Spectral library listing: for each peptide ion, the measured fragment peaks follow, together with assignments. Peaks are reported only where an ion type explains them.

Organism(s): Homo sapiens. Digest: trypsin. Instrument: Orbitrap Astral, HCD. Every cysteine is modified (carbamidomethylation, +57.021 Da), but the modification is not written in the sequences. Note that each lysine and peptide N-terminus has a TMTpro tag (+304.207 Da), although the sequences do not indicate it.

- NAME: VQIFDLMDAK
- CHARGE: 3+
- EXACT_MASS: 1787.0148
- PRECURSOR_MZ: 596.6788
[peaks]
120.080: 4121 <imm F>
263.102: 3140 <internal-FD>
360.159: 1168 <internal-DLM>
376.286: 1065 <a1>
451.319: 3862 <y1>
522.355: 2098 <y2>
532.340: 8662 <b2>
637.379: 4214 <y3>
645.423: 4280 <b3>
768.417: 2365 <y4>
907.517: 10000 <b5>
Match probability: 99%

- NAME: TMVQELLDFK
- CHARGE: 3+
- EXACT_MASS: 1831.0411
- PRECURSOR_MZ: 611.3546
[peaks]
120.081: 4043 <imm F>
258.108: 1602 <internal-QE>
305.213: 1216 <whole tag>
342.203: 1464 <internal-LLD>
451.318: 4810 <y1>
537.308: 5835 <b2>
598.389: 5249 <y2>
636.371: 10000 <b3>
713.412: 5078 <y3>
764.426: 5308 <b4>
893.471: 3059 <b5>
Match probability: 99%

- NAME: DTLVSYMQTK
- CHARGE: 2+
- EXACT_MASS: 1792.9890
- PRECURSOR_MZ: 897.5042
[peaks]
451.319: 7554 <y1>
521.285: 10000 <b2>
606.377: 5174 <a3>
634.372: 9361 <b3>
662.420: 4822 <y3-18>
733.440: 8563 <b4>
1374.758: 3919 <y9>
Match probability: 99%